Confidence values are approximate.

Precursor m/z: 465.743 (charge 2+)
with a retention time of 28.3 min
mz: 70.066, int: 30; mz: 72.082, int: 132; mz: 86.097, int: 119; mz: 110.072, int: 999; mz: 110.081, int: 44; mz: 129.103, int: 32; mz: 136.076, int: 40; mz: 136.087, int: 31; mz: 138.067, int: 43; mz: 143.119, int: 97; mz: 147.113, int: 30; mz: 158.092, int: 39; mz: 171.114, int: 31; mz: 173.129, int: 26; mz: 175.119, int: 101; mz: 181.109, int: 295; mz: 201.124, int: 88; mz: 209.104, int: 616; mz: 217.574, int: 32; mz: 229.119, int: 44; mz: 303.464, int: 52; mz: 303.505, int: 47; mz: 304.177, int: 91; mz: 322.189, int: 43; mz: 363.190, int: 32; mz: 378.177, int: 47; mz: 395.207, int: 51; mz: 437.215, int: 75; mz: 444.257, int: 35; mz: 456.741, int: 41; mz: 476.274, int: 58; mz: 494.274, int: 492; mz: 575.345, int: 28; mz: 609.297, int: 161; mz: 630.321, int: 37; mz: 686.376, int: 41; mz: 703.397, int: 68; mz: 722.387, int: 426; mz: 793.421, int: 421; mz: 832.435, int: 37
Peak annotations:
mz,ion
110.072,immonium H
209.104,b2
494.274,y4
722.387,y6
793.421,y7
181.109,a2
609.297,y5
72.082,immonium V
86.097,immonium L/I
175.119,y1
304.177,b3-H2O
437.215,b4
395.207,y3
378.177,y3-NH3
322.189,b3
456.741,prec-H2O^2
136.076,immonium Y
158.092,y1-NH3
Putative IDs:
1) HAIDVGYR 50%
2) HALDVGYR 50%
Mass alone cannot separate the I and L versions.
Neutral mass: 929.471 Da
Probable co-eluting peptide: VEQVLSEK (2+), giving y1 147.113, b2 229.119, y3 363.190, y4 476.274, y5 575.345, y6 703.397

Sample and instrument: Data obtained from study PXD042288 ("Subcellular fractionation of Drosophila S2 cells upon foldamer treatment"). Sample species: Drosophila melanogaster. The study examines how synthetic foldamers that mimic double-stranded DNA affect the chromatin-bound proteome, with a focus on interference with the origin recognition complex. Drosophila cells were grown with 10 µM foldamer or without foldamer for 48 h, then separated into subcellular fractions for proteomic comparison. Conditions of this sample: material: cultured cells; medium: Schneider's Drosophila medium; time: 48 h. The digest was prepared with trypsin. The peptide ions were fragmented by HCD; the mass spectrometer was Q Exactive HF.